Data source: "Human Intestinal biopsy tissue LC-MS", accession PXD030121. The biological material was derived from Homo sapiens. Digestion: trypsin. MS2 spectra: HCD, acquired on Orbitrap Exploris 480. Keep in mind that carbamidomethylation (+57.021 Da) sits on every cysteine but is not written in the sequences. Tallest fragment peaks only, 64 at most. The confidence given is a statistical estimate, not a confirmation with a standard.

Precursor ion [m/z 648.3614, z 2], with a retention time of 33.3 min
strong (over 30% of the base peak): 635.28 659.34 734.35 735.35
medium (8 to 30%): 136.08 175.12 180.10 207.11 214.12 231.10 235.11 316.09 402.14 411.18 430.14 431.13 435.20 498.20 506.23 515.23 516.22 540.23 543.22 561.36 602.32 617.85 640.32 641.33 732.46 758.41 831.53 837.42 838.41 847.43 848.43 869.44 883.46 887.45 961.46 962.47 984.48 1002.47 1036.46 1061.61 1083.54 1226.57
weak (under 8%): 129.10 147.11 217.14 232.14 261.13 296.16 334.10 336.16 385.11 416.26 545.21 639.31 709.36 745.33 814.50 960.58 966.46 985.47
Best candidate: AYTEVK[Carbamyl]TVTIK
ID confidence: 40%
Observed mass: 1294.708 Da
Identified fragments: 147.11: y1 | 561.36: y5 | 732.46: y6 | 831.53: y7 | 416.26: y7 2+ | 960.58: y8 | 1061.61: y9 | 235.11: b2 | 336.16: b3 | 735.35: b6 | 129.10: y1-H2O | 814.50: y7-NH3 | 207.11: a2 | 136.08: immonium Y